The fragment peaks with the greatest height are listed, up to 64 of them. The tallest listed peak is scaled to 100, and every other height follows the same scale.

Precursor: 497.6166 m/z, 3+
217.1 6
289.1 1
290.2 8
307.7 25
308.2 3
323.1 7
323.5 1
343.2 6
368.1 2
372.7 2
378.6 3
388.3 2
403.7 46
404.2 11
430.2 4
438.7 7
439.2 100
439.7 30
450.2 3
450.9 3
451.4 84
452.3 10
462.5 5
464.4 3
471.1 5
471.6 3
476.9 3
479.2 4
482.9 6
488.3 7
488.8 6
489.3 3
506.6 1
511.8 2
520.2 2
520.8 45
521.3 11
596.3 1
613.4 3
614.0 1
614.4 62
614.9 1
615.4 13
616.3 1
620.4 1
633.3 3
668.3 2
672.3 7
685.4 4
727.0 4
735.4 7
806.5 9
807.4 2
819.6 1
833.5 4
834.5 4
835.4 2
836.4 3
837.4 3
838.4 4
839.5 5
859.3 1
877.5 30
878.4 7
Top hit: (tmtpro)-DSLDAAYK(tmtpro)
Assignment confidence: 99%
Other contenders: none found
Mods: a TMTpro tag on the N-terminus and a TMTpro tag on K8; Chemical formula: C54[13C]14H109N11[15N]4O21; Share of listed intensity explained: 67%; Bond coverage: 4 of 7; Protein: Trigger factor (tig, A0ABY3WR90); Protein's organism: Streptomyces formicae; Order not fixed by the main ion series: D1-D4
Annotation: 307.7: y2^2; 343.2: y3^2; 403.7: b5^2; 439.2: b6^2; 451.4: y1; 452.3: y1+i; 520.8: b7^2; 614.4: y2; 685.4: y3; 735.4: b4; 806.5: b5; 807.4: b5+i; 877.5: b6; 878.4: b6+i

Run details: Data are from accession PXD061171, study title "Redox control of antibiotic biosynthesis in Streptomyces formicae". Sample source (organism): Streptomyces formicae. Recorded for this sample: material: whole-cell biomass; medium: SFM agar; time: 5 days growth. Digestion of the proteins employed trypsin. Instrument used: Orbitrap Eclipse. Fragmentation used: CID. Expect fragment mass errors of up to 0.5 m/z.